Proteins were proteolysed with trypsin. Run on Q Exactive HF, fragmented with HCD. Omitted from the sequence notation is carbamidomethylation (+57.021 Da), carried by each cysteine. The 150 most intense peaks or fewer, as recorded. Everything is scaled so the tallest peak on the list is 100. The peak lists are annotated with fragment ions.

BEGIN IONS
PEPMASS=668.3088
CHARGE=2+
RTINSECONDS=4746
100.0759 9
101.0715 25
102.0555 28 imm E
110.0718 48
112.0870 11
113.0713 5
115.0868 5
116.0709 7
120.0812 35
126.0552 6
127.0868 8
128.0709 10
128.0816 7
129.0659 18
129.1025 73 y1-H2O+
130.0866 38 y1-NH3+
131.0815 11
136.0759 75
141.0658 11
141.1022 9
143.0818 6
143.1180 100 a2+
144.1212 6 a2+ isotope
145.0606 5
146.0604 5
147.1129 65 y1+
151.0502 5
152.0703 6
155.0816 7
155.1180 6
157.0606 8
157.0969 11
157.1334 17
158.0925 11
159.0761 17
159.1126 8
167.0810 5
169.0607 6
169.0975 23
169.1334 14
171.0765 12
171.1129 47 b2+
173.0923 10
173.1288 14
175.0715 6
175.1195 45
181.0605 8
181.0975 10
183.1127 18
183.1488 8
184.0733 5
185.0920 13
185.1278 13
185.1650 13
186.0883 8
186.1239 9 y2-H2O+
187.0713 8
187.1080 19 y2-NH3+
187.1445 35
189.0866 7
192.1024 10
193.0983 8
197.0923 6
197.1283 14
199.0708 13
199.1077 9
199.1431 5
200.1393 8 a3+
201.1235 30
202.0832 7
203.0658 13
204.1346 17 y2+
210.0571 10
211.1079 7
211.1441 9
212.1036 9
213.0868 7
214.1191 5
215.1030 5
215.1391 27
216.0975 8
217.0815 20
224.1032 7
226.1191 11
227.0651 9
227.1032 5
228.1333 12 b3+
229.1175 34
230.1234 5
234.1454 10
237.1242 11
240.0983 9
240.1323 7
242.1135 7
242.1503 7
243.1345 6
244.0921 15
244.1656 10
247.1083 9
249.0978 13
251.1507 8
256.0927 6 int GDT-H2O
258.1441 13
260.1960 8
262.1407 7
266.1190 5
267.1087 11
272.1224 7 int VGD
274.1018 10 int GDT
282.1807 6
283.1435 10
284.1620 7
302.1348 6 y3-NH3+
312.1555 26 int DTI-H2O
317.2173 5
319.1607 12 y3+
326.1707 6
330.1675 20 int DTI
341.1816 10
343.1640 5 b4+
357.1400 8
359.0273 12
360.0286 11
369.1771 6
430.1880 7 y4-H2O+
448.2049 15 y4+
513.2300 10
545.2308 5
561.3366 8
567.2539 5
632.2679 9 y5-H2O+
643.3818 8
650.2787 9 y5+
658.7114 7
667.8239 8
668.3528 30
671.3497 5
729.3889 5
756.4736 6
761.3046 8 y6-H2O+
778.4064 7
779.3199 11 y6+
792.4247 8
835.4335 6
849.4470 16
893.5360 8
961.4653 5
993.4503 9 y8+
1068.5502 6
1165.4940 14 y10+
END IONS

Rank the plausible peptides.
AVGDTIEW[Oxidation]EDGK (highly likely, 90%)

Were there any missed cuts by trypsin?
Zero.

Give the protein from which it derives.
Nucleosome assembly protein 1-like 1 (nap-1, Q19007, Caenorhabditis elegans), residues 199 to 210.